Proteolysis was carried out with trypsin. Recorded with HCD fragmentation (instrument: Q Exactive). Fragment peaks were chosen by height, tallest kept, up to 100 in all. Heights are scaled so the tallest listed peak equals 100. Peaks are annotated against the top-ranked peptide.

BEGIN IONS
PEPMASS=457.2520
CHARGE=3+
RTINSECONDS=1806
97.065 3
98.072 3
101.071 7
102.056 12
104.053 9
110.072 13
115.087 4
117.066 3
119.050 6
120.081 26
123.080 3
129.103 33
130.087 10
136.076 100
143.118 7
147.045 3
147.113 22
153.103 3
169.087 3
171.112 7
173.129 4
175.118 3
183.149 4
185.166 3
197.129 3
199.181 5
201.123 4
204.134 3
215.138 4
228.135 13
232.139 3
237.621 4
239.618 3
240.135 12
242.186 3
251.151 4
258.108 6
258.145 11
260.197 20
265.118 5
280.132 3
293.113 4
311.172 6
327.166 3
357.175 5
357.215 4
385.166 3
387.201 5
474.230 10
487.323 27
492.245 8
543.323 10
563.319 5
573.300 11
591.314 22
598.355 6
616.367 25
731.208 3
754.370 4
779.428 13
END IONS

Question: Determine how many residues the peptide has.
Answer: Length: 12 residues.

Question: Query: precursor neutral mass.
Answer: Neutral mass = 3 × (m/z − 1.00728) = 1368.734 Da.

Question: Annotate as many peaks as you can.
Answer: 136.076 [imm. Y]; 129.103 [y1-18]; 487.323 [y5]; 120.081 [imm. F]; 616.367 [y6]; 591.314 [b5]; 147.113 [y1]; 260.197 [y2]; 779.428 [y7]; 228.135 [internal-GAV]; 102.056 [imm. E]; 240.135 [b2-18]; 573.300 [b5-18]; 258.145 [b2]; 130.087 [y1-17]; 474.230 [b4-18]; 492.245 [b4]; 143.118 [internal-AV-28]; 171.112 [internal-AV]; 258.108 [internal-EGA]; 598.355 [y6-18]; 563.319 [a5]; 265.118 [internal-YE-28]; 387.201 [b3-18]; 357.175 [internal-EGAV]; 293.113 [internal-YE]; 237.621 [b4-18^2]; 242.186 [y2-18]

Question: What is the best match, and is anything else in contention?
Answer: KEFSVYEGAVLK
Match confidence: 0.99